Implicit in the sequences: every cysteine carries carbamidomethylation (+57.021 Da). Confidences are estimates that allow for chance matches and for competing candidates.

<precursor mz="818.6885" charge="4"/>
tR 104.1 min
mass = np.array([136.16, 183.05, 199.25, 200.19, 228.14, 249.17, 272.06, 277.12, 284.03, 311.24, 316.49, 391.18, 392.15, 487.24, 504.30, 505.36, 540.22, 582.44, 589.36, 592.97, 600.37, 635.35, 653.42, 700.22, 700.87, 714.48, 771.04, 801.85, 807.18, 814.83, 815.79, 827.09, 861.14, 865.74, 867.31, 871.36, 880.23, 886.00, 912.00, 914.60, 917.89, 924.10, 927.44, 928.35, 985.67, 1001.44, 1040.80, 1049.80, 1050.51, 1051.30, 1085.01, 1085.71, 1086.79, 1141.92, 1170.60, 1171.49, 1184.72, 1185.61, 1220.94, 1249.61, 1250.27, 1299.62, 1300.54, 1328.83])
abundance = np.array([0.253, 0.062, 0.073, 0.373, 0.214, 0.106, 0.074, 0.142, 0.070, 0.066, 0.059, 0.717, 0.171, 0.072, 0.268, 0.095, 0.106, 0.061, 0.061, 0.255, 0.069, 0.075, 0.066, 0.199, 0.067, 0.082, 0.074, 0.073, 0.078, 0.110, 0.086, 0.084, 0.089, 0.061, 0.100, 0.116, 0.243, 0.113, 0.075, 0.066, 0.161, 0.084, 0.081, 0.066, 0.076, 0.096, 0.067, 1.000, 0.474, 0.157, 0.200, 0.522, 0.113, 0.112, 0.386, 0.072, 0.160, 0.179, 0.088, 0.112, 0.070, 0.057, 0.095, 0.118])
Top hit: NLYLLGTGTGLAPFLSIIKDPETYDRFEK
ID confidence: very high, 99%
Not ruled out: none close
Mods: none
Molecular formula: C152H235N35O45
Calculated mass: 3270.7176 Da
Mass error: +2.2 ppm
Matched intensity: 56%
Bonds covered: 17 of 28
Protein's organism: Methylorubrum extorquens
Measured neutral mass: 3270.725 Da
Fragment matches:
- 136.16: imm(Y)
- 200.19: a2
- 228.14: b2
- 391.18: b3
- 392.15: b3 isotope
- 487.24: b4-NH3
- 504.30: b4
- 505.36: b4 isotope
- 589.36: a5
- 592.97: y9^2+
- 600.37: b5-NH3
- 700.22: y17^3+
- 700.87: b14-H2O^2+
- 714.48: y11^2+
- 771.04: y12^2+
- 871.36: y14^2+
- 886.00: y24^3+
- 927.44: y15^2+
- 1001.44: y16^2+
- 1049.80: y17^2+
- 1085.01: y18^2+
- 1141.92: y19^2+
- 1170.60: y20^2+
- 1184.72: y9
- 1220.94: y21^2+
- 1249.61: y22^2+
- 1299.62: y10

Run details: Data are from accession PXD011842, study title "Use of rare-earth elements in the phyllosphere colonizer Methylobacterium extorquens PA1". Sample: Methylorubrum extorquens PA1. Conditions of this sample: strain: PA1; material: bacterial cells. Digest: trypsin. The peptide ions were fragmented by HCD; the mass spectrometer was Orbitrap Fusion. Fragments were measured at unit resolution, so match them within 0.5 m/z.